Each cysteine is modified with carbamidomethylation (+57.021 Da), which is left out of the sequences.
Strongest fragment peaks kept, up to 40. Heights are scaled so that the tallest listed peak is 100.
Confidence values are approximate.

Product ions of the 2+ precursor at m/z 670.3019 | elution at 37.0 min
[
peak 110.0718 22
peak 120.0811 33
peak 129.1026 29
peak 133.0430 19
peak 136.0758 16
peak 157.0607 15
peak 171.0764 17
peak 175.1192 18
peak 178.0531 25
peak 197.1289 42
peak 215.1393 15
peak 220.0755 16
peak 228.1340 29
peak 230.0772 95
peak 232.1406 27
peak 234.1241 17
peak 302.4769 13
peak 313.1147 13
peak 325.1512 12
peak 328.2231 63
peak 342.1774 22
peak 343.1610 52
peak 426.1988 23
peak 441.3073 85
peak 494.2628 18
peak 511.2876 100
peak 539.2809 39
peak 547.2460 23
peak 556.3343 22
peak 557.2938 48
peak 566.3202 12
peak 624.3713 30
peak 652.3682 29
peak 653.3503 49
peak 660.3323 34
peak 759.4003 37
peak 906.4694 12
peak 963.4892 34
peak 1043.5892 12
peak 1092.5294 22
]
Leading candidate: CSEGFVLAEDGR (confidence 0.99)
Modifications: only the fixed ones | Theoretical neutral mass: 1338.5874 Da | Intensity explained: 22% | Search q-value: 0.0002 | Protein match: Matrilin-2 (MATN2, O00339) | Location: 633-644 | Species: Homo sapiens | Measured neutral mass: 1338.589 Da
Fragment annotation:
[
peak 110.0718 22 = unknown
peak 120.0811 33 = imm F
peak 129.1026 29 = unknown
peak 133.0430 19 = a1
peak 136.0758 16 = unknown
peak 157.0607 15 = unknown
peak 171.0764 17 = unknown
peak 175.1192 18 = y1
peak 178.0531 25 = unknown
peak 197.1289 42 = unknown
peak 215.1393 15 = unknown
peak 220.0755 16 = a2
peak 228.1340 29 = unknown
peak 230.0772 95 = unknown
peak 232.1406 27 = y2
peak 234.1241 17 = unknown
peak 302.4769 13 = unknown
peak 313.1147 13 = unknown
peak 325.1512 12 = unknown
peak 328.2231 63 = unknown
peak 342.1774 22 = unknown
peak 343.1610 52 = unknown
peak 426.1988 23 = unknown
peak 441.3073 85 = unknown
peak 494.2628 18 = unknown
peak 511.2876 100 = unknown
peak 539.2809 39 = unknown
peak 547.2460 23 = y5
peak 556.3343 22 = unknown
peak 557.2938 48 = unknown
peak 566.3202 12 = unknown
peak 624.3713 30 = unknown
peak 652.3682 29 = unknown
peak 653.3503 49 = unknown
peak 660.3323 34 = y6
peak 759.4003 37 = y7
peak 906.4694 12 = y8
peak 963.4892 34 = y9
peak 1043.5892 12 = unknown
peak 1092.5294 22 = y10
]

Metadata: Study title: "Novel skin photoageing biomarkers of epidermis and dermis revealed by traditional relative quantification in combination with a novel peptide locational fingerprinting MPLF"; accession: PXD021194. Organism(s): Homo sapiens. enzyme=trypsin. Mass spectrometer: Q Exactive.